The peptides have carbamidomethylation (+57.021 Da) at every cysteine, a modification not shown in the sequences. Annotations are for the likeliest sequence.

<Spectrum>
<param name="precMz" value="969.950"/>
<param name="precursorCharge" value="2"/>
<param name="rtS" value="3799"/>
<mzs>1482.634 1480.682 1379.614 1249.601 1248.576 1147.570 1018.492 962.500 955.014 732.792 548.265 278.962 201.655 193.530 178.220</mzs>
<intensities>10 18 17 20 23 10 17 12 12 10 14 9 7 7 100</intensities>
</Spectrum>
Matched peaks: {"548.265": "y4", "1018.492": "y8", "1248.576": "y10 +TE", "1379.614": "y11 +M", "1480.682": "y12 +T"}
Potential peptides:
* TDK[+114.0429]TMTELEIDMNQR: good, 90%
Molecular formula: C77H131N23O31S2 | Calculated mass: 1937.8823 Da | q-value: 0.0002 | Protein match: Ubiquitin carboxyl-terminal hydrolase 5 (USP5, P45974) | Precursor neutral mass: 1937.885 Da

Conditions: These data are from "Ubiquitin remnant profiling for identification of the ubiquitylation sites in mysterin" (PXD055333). The biological source of the sample is Homo sapiens. Digestion: trypsin. Acquisition: HCD on Orbitrap Fusion Lumos.